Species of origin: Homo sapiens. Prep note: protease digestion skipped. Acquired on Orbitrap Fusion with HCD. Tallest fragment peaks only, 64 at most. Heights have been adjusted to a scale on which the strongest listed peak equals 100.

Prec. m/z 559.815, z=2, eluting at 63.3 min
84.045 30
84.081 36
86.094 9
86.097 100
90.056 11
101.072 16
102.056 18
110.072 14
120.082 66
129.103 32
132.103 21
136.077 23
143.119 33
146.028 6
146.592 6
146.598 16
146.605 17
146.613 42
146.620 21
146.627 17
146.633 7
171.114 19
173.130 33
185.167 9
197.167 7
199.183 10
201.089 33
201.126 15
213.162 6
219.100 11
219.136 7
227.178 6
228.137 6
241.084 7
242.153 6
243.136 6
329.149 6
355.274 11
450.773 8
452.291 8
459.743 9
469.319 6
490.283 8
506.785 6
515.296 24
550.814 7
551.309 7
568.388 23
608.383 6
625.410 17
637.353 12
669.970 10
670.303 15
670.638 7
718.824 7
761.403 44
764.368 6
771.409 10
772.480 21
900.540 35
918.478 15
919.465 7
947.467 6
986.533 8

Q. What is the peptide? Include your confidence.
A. KLLNVGFQEA
Est. probability: 0.99
Other contenders: none close

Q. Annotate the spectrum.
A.
90.06  y1
219.10  y2
764.37  y7
355.27  b3
469.32  b4
568.39  b5
625.41  b6
772.48  b7
900.54  b8
450.77  b8(2+)
515.30  b9(2+)
201.09  y2-H2O
329.15  y3-H2O
452.29  b4-NH3
608.38  b6-NH3
506.79  b9-NH3(2+)
550.81  precursor-H2O(2+)
551.31  precursor-NH3(2+)
84.05  imm(E-H2O)
84.08  imm(K-NH3)
86.10  imm(L/I)
101.07  imm(Q)
102.06  imm(E)
120.08  imm(F)

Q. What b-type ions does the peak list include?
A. b3, b4, b5, b6, b7, b8 and b9.

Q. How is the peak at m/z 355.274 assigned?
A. The peak at m/z 355.274 is assigned to b3, which represents the first 3 residues (KLL), charge 1+.